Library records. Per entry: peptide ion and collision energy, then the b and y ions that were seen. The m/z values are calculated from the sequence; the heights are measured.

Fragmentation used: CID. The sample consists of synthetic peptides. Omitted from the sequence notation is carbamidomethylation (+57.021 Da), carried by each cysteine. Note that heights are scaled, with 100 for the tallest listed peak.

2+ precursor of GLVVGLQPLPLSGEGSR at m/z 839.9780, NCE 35
262.15,1% "y2"
270.18,2% "b3"
319.17,1% "y3"
369.25,3% "b4"
401.71,1% "y8²⁺"
426.27,4% "b5"
448.22,1% "y4"
458.25,1% "y9²⁺"
505.24,3% "y5"
539.36,18% "b6"
570.80,1% "y11²⁺"
592.27,4% "y6"
627.35,1% "y12²⁺"
655.86,2% "y13²⁺"
667.41,31% "b7"
705.35,17% "y7"
705.39,17% "y14²⁺"
754.93,2% "y15²⁺"
764.47,2% "b8"
802.41,22% "y8"
811.47,1% "y16²⁺"
877.55,12% "b9"
915.49,2% "y9"
974.60,1% "b10"
1012.54,100% "y10"
1087.69,3% "b11"
1140.60,18% "y11"
1174.72,2% "b12"
1231.74,1% "b13"
1253.68,4% "y12"
1310.71,9% "y13"
1360.78,2% "b14"
1409.77,1% "y14"
1417.80,1% "b15"
1504.84,1% "b16"
1508.84,1% "y15"

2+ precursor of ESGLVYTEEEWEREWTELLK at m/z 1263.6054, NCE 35
373.28,19% "y3"
387.19,5% "b4"
486.26,11% "b5"
502.32,30% "y4"
603.37,43% "y5"
649.32,10% "b6"
695.36,6% "y10²⁺"
750.37,10% "b7"
759.88,11% "y11²⁺"
789.45,45% "y6"
804.86,12% "b13²⁺"
824.40,6% "y12²⁺"
879.41,9% "b8"
888.93,10% "y13²⁺"
918.49,30% "y7"
939.45,49% "y14²⁺"
962.42,18% "b15²⁺"
1008.45,17% "b9"
1012.95,19% "b16²⁺"
1020.98,98% "y15²⁺"
1070.52,55% "y16²⁺"
1074.59,100% "y8"
1127.06,13% "y17²⁺"
1134.01,8% "b18²⁺"
1137.49,13% "b10"
1190.55,41% "b19²⁺"
1203.64,42% "y9"
1323.57,11% "b11"
1389.72,70% "y10"
1452.62,11% "b12"
1518.76,54% "y11"
1608.72,37% "b13"
1647.80,45% "y12"
1737.76,60% "b14"
1776.84,24% "y13"
1877.89,43% "y14"
1923.84,44% "b15"

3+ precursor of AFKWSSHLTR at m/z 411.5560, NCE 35
174.11,1% "b3²⁺"
175.12,6% "y1"
195.13,1% "y3²⁺"
219.11,15% "b2"
263.66,22% "y4²⁺"
267.15,1% "b4²⁺"
276.17,21% "y2"
307.17,8% "y5²⁺"
347.21,10% "b3"
350.69,19% "y6²⁺"
354.18,6% "b6²⁺"
389.25,59% "y3"
422.71,16% "b7²⁺"
443.73,82% "y7²⁺"
479.25,9% "b8²⁺"
507.78,100% "y8²⁺"
526.31,11% "y4"
529.77,1% "b9²⁺"
533.29,5% "b4"
581.31,31% "y9²⁺"
613.34,50% "y5"
620.32,2% "b5"
700.37,6% "y6"
707.35,4% "b6"
844.41,1% "b7"
886.45,6% "y7"

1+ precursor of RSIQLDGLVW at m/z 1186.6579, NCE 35
357.22,1% "b3"
417.25,1% "y3"
485.28,1% "b4"
589.30,1% "y5"
598.37,3% "b5"
702.38,1% "y6"
713.39,100% "b6"
770.42,1% "b7"
830.44,1% "y7"
883.50,4% "b8"
943.52,1% "y8"
982.57,11% "b9"
1030.56,1% "y9"

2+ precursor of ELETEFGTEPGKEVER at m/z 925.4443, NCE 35
304.16,1% "y2"
372.18,2% "b3"
403.23,5% "y3"
472.25,1% "y8²⁺"
473.22,1% "b4"
532.27,6% "y4"
551.28,2% "y10²⁺"
602.27,3% "b5"
624.81,13% "y11²⁺"
660.37,2% "y5"
689.34,3% "y12²⁺"
717.39,4% "y6"
724.33,1% "b13²⁺"
739.86,16% "y13²⁺"
749.34,2% "b6"
773.87,1% "b14²⁺"
804.38,12% "y14²⁺"
806.36,2% "b7"
814.44,100% "y7"
860.92,6% "y15²⁺"
907.40,29% "b8"
943.48,14% "y8"
1036.45,5% "b9"
1044.53,14% "y9"
1101.55,47% "y10"
1133.50,1% "b10"
1190.52,1% "b11"
1248.62,38% "y11"
1318.62,1% "b12"
1377.66,7% "y12"
1447.66,2% "b13"
1478.71,4% "y13"
1546.73,1% "b14"
1607.75,1% "y14"
1675.77,3% "b15"
1720.84,1% "y15"

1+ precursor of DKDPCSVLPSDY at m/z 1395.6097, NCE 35
456.21,1% "b4"
481.19,3% "y4"
594.28,5% "y5"
616.24,3% "b5"
693.35,1% "y6"
703.27,3% "b6"
780.38,2% "y7"
802.34,24% "b7"
915.42,100% "b8"
940.41,1% "y8"
1012.48,3% "b9"
1037.46,39% "y9"
1099.51,8% "b10"
1152.49,2% "y10"
1214.54,57% "b11"
1280.58,18% "y11"

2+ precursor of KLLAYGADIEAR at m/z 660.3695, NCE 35
242.19,6% "b2"
246.16,28% "y2"
355.27,9% "b3"
359.22,1% "b7²⁺"
366.19,1% "y7²⁺"
375.20,4% "y3"
426.31,24% "b4"
447.72,3% "y8²⁺"
473.27,1% "b9²⁺"
483.24,2% "y9²⁺"
488.28,47% "y4"
539.78,1% "y10²⁺"
573.31,1% "b11²⁺"
589.37,38% "b5"
596.32,4% "y11²⁺"
603.31,14% "y5"
646.39,6% "b6"
674.35,12% "y6"
717.43,8% "b7"
731.37,100% "y7"
832.46,39% "b8"
894.43,97% "y8"
945.54,4% "b9"
965.47,74% "y9"
1074.58,44% "b10"
1078.55,80% "y10"
1145.62,4% "b11"
1191.64,36% "y11"

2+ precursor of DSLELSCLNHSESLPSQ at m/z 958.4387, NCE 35
316.15,1% "b3"
331.16,30% "y3"
444.25,11% "y4"
445.19,5% "b4"
531.28,2% "y5"
556.27,1% "y10²⁺"
558.28,1% "b5"
585.27,1% "b10²⁺"
636.29,1% "y11²⁺"
645.31,1% "b6"
660.32,2% "y6"
693.30,3% "b12²⁺"
736.35,1% "y13²⁺"
736.82,3% "b13²⁺"
747.35,4% "y7"
793.36,4% "b14²⁺"
800.87,17% "y14²⁺"
805.34,2% "b7"
841.89,7% "b15²⁺"
884.41,9% "y8"
885.40,47% "b16²⁺"
900.93,19% "y16²⁺"
918.42,6% "b8"
998.45,4% "y9"
1032.47,3% "b9"
1111.54,3% "y10"
1169.53,5% "b10"
1256.56,3% "b11"
1271.57,4% "y11"
1358.60,2% "y12"
1385.60,7% "b12"
1471.68,11% "y13"
1472.63,10% "b13"
1585.72,100% "b14"
1600.73,1% "y14"
1682.77,1% "b15"
1713.81,1% "y15"
1769.80,3% "b16"

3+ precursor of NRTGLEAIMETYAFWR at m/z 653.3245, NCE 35
215.11,2% "b4²⁺"
271.15,2% "b2"
290.16,1% "y4²⁺"
336.18,1% "b6²⁺"
361.20,27% "y2"
372.20,4% "b3"
422.21,1% "y6²⁺"
428.24,5% "b8²⁺"
429.22,16% "b4"
486.73,11% "y7²⁺"
493.76,7% "b9²⁺"
508.27,53% "y3"
542.30,29% "b5"
552.25,14% "y8²⁺"
558.28,8% "b10²⁺"
579.30,65% "y4"
608.79,52% "y9²⁺"
608.80,52% "b11²⁺"
644.31,100% "y10²⁺"
671.35,3% "b6"
690.33,26% "b12²⁺"
725.85,90% "b13²⁺"
742.37,41% "y5"
742.38,41% "b7"
765.38,8% "y12²⁺"
799.39,65% "b14²⁺"
843.41,8% "y6"
844.41,5% "y14²⁺"
892.43,31% "b15²⁺"
922.46,7% "y15²⁺"
972.46,2% "y7"
986.51,1% "b9"
1103.50,2% "y8"
1115.55,2% "b10"
1450.70,1% "b13"

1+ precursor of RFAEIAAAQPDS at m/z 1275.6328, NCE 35
375.21,1% "b3"
446.19,1% "y4"
504.26,3% "b4"
588.26,1% "y6"
617.34,1% "b5"
659.30,1% "y7"
688.38,2% "b6"
759.41,1% "b7"
830.45,3% "b8"
901.43,1% "y9"
958.51,9% "b9"
1055.56,1% "b10"
1119.53,1% "y11"
1170.59,100% "b11"